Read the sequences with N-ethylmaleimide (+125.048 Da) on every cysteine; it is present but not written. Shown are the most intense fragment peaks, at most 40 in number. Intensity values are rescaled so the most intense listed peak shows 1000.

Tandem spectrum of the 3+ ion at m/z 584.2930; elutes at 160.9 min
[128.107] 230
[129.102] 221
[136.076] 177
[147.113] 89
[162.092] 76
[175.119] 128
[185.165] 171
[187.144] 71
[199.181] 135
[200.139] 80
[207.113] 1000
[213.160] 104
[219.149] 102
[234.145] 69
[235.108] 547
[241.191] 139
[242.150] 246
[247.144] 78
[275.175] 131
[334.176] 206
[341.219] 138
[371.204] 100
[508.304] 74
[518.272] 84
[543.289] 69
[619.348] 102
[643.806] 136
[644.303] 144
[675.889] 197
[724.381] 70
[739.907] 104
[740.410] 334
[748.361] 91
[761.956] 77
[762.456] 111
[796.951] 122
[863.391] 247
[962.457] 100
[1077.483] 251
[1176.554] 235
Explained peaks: y(1) (147.113); y(2) (234.145); y(3) (371.204); y(4) (518.272); y(6) (748.361); y(7) (863.391); y(8) (962.457); y(9) (1077.483); y(10) (1176.554); b(2) (235.108); b(3) (334.176); y(1)-H2O (129.102); y(11)-H2O++ (643.806); a(2) (207.113); int VL-CO (185.165); int VL (213.160); int FV-CO (219.149); int LQ (242.150); int FV (247.144); int VLQ (341.219); y(11)-H2O++ iso1 (644.303)
Best match: SFVLQVDVDTEFHSK
Confidence: 0.99
Other contenders: none
Modified residues: none
Molecular formula: C79H119N19O26
Intensity explained: 64%
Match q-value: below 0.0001
Protein match: Drosophila dodeca-satellite protein 1 (Dp1, Q9U982)
Neutral mass: 1749.857 Da

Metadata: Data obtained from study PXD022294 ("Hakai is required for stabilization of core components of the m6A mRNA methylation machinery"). organism=Drosophila melanogaster. Sample details: strain: S2R+; material: cells; genotype: control knockdown (lacZ dsRNA). The digest was prepared with trypsin. Instrument: Q Exactive Plus, HCD.